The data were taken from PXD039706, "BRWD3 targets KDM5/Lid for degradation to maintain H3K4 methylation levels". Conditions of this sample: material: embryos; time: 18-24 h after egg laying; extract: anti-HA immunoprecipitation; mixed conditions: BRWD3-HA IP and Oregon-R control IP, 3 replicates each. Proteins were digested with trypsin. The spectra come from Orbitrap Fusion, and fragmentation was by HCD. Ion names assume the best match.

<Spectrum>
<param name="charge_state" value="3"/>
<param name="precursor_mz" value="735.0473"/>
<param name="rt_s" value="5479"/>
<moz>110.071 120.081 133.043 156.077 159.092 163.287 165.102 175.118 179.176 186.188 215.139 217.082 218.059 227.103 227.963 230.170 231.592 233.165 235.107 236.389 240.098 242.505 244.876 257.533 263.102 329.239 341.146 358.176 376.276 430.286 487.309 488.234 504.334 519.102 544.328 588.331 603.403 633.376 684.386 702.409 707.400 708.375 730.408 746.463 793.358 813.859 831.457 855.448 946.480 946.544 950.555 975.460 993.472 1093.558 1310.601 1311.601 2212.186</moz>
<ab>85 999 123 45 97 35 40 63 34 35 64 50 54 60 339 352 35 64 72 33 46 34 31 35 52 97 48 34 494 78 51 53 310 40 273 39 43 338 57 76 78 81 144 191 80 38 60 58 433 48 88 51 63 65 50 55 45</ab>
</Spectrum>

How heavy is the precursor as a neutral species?
2202.120 Da, obtained as 3 × (m/z − 1.00728).

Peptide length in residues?
14 residues in total.

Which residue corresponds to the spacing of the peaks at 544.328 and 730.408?
The gap amounts to 186.080; the matching residue is tryptophan (W) at residue mass 186.079.

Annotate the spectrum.
y1 +K[+229.1629]	376.276
y2 +Q	504.334
y3 +E	633.376
y4 +L	746.463
y6 +GF	950.555
b1 +[+229.1629]-V	329.239
b2 +T	430.286
b3 +N	544.328
b4 +W	730.408
b5 +T	831.457
b6 +D	946.480
b7 +F	1093.558
b9 +C[+57.0215]G	1310.601
y2-NH3	487.309
a4	702.409
internal-TD	217.082
internal-C[+57.0215]G	218.059
internal-DF-CO	235.107
internal-DF	263.102
immonium F	120.081
immonium C(cam)	133.043
immonium W	159.092
intact tag	230.170
b9 isotope	1311.601

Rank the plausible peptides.
[+229.1629]-VTNWTDFC[+57.0215]GFLEQK[+229.1629], probability 0.99

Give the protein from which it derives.
Bifunctional glutamate/proline--tRNA ligase (GluProRS, P28668), residues 1627 to 1640 (not unique: other genes encoding it, 1).

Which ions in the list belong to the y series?
y1, y2, y3, y4 and y6.

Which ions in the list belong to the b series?
b1, b2, b3, b4, b5, b6, b7 and b9.

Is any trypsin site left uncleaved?
There are none.